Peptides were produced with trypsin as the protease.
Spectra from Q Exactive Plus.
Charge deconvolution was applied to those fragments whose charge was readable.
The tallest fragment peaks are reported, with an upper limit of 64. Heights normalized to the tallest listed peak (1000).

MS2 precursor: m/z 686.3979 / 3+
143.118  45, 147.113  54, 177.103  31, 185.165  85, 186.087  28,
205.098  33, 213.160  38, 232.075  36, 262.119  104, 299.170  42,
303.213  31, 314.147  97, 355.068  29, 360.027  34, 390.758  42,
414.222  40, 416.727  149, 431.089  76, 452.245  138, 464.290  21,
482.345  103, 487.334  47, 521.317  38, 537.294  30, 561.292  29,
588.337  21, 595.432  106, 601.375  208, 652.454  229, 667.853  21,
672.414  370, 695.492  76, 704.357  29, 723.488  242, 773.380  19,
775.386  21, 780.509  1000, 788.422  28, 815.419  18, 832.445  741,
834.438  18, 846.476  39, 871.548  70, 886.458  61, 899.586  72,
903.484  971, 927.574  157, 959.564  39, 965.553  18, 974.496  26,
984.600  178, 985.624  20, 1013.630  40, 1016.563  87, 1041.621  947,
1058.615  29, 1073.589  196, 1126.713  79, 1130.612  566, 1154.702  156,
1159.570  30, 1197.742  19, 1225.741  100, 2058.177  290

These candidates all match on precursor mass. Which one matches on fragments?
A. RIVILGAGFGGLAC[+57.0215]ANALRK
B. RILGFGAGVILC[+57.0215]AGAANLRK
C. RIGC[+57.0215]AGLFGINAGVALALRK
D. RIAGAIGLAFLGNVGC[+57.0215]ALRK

Answer A: RIVILGAGFGGLAC[+57.0215]ANALRK.

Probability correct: 99%
Labelled peaks:
147.113 y1
177.103 int. GF-28
185.165 int. IV-28
186.087 int. AN
205.098 int. GF
213.160 int. IV
232.075 int. AC[+57.0215]
262.119 int. GFG
299.170 int. NAL
303.213 y2
390.758 b8^2
416.727 y7^2
452.245 y8^2
464.290 b9^2
482.345 b4
487.334 y4
521.317 b11^2
537.294 y10^2
595.432 b5
601.375 y5
652.454 b6
667.853 y13^2
672.414 y6
695.492 a7
723.488 b7
780.509 b8
788.422 y16^2
815.419 y7-17
832.445 y7
886.458 y8-17
899.586 a9
903.484 y8
927.574 b9
984.600 b10
1013.630 a11
1016.563 y9
1041.621 b11
1073.589 y10
1126.713 a12
1130.612 y11
1154.702 b12
1197.742 a13
1225.741 b13